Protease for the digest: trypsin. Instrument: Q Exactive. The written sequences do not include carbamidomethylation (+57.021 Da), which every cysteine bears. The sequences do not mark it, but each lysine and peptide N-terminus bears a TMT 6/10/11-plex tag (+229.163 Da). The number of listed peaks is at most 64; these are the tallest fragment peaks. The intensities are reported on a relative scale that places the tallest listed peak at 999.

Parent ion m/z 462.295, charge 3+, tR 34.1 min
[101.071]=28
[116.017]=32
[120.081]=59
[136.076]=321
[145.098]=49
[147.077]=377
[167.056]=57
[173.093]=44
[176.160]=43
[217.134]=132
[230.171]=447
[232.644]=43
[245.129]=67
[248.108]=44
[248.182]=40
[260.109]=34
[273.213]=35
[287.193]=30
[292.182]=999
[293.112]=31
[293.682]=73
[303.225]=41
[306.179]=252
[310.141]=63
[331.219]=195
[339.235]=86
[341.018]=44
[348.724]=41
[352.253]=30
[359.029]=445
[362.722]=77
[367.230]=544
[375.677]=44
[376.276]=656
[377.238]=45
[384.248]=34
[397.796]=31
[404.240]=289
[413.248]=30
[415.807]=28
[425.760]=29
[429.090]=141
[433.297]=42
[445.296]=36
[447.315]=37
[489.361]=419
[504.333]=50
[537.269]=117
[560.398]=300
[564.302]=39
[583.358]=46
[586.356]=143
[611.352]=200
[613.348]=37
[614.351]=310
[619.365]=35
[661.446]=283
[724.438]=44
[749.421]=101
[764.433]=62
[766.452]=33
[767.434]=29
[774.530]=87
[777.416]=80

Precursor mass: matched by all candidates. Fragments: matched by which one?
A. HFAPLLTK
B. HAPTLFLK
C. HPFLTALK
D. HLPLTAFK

C: HPFLTALK. The number of matched b and y ions is 3 for A, 3 for B, 12 for C and 2 for D.

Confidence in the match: 0.99
Assigned peaks: y1+ +K (376.276), y2+ +L (489.361), y3+ +A (560.398), y4+ +T (661.446), y5+ +L (774.530), b1+ +H (367.230), b2++ +P (232.644), b3+ +F (611.352), b3++ (306.179), b4+ +L (724.438), b4++ (362.722), b5++ +T (413.248), b5-H2O++ (404.240), a1+ (339.235), a3+ (583.358), imm. F (120.081), whole tag (230.171)